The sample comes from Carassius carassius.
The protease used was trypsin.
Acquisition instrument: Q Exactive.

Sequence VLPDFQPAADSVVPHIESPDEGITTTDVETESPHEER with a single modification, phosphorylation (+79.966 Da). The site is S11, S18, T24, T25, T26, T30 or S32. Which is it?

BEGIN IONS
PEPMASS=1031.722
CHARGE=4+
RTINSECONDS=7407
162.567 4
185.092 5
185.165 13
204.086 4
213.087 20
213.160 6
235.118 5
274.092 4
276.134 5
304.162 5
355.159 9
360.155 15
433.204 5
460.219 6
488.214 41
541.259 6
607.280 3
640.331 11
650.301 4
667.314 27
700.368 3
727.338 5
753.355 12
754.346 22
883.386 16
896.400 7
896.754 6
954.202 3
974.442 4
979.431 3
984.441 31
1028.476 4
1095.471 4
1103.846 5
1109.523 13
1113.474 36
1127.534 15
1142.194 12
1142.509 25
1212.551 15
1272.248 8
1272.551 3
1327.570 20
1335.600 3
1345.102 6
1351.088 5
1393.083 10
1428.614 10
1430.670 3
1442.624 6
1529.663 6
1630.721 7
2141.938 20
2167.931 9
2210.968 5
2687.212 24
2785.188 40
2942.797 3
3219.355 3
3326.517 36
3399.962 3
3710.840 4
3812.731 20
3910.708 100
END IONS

The peptide is VLPDFQPAADSVVPHIES[Phospho]PDEGITTTDVETESPHEER, with the modification on S18. Judged by y14 at 1630.721 and y19 at 2141.938, the fit is to S18 and not to T24. The modification must be on S18, not on S11, to fit y24++ at 1393.083, y25++ at 1442.624 and y24 at 2785.188. The evidence from y13 at 1529.663, y14 at 1630.721 and y19 at 2141.938 fits S18 and not T25.

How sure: confident
Fragment annotation: internal-PDFQ (488.214) | y24 (2785.188) | y9 (1113.474) | y31-H3PO4 (3326.517) | y8 (984.441) | y5 (667.314) | y24-H3PO4 (2687.212) | y6 (754.346) | internal-PD (213.087) | y11 (1327.570) | y19 (2141.938) | y7 (883.386) | y10 (1212.551) | internal-PDF (360.155) | a2 (185.165) | y31+++ (1142.194) | y12 (1428.614) | y24++ (1393.083) | internal-PAAD (355.159) | y34+++ (1272.248) | y14 (1630.721) | y25++ (1442.624) | b2 (213.160) | internal-PAADSV (541.259) | y13 (1529.663) | internal-PH (235.118) | y3 (433.204) | y2 (304.162) | internal-SP (185.092) | y20-H3PO4 (2210.968) | internal-FQ (276.134) | y9-H2O (1095.471) | y5-NH3 (650.301) | b6 (700.368)